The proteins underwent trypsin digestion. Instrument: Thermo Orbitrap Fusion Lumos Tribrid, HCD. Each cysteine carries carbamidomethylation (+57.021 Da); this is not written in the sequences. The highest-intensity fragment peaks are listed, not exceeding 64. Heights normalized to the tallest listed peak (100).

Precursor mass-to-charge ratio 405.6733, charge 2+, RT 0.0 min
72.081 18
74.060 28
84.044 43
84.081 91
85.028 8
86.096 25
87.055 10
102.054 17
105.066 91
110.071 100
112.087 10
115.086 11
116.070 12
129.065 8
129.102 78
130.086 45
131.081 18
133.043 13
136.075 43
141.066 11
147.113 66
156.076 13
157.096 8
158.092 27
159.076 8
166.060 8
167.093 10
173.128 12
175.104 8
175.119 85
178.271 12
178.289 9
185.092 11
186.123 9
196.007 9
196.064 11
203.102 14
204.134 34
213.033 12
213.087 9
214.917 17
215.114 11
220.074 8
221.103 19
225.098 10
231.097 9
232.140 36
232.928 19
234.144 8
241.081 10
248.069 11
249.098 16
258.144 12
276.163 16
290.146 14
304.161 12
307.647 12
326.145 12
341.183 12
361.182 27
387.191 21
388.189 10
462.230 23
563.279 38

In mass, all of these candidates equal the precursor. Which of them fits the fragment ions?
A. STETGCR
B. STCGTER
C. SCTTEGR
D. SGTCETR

Best fit: C

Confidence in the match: 0.98
Peaks accounted for: y1 = 175.119; y2 = 232.140; y3 = 361.182; y4 = 462.230; y5 = 563.279; b2 = 248.069; y1-17 = 158.092; y2-17 = 215.114; a2 = 220.074; Imm-T = 74.060; Imm-E-18 = 84.044; Imm-E = 102.054; Imm-R-17 = 112.087; Imm-C(cam) = 133.043